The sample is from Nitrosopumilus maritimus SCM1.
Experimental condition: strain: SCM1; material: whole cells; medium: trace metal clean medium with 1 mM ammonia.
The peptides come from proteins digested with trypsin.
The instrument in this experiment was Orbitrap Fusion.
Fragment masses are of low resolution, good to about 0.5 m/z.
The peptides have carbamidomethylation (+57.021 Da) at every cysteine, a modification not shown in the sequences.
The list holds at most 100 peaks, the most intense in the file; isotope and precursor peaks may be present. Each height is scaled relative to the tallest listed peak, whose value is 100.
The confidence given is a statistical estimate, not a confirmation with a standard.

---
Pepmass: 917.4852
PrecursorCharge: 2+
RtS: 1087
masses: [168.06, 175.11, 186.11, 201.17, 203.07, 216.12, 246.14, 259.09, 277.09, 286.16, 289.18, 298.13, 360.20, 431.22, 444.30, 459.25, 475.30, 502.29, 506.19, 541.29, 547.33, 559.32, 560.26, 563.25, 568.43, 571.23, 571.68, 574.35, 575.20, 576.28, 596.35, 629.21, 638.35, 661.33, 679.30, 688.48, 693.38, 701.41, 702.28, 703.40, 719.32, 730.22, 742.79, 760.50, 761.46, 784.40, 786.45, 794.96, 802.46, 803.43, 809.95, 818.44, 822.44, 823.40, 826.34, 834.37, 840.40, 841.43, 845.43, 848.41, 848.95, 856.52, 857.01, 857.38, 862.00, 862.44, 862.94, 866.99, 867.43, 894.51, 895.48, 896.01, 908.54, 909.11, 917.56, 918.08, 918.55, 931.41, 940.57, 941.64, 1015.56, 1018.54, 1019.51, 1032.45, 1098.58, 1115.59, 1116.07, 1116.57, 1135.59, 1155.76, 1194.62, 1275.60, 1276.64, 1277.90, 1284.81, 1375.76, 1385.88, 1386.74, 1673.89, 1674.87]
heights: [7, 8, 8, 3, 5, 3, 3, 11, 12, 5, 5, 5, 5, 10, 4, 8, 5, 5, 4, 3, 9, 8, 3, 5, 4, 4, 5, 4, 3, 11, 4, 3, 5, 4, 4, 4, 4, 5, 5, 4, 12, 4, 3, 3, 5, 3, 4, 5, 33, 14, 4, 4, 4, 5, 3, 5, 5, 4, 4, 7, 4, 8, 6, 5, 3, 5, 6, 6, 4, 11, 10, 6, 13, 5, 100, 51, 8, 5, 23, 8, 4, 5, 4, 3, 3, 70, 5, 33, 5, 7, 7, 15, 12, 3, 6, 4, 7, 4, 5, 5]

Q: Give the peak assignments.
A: {"246.14": "y2", "286.16": "b3", "360.20": "y3", "431.22": "b4-H2O", "459.25": "y4", "574.35": "y5", "661.33": "b6-H2O", "679.30": "b6", "693.38": "y13^2+", "786.45": "y7", "818.44": "y15^2+", "866.99": "y16^2+", "894.51": "b8", "908.54": "precursor-H2O^2+", "940.57": "y9", "941.64": "y9 M+1", "1155.76": "y11", "1284.81": "y12", "1375.76": "b13", "1385.88": "y13", "1386.74": "y13 M+1"}

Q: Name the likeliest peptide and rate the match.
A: TPSYTESKPGVIDVNVK (prob. 99%)

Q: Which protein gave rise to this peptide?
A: Uncharacterized protein (Nmar_0470, A9A180), residues 110 to 126.

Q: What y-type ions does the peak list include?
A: y2, y3, y4, y5, y7, y9, y11, y12, y13, y15 and y16.

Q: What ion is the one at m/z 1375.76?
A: m/z 1375.76 is identified as b13, representing the first 13 residues (TPSYTESKPGVID), charge 1+.

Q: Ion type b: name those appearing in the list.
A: b3, b6, b8 and b13.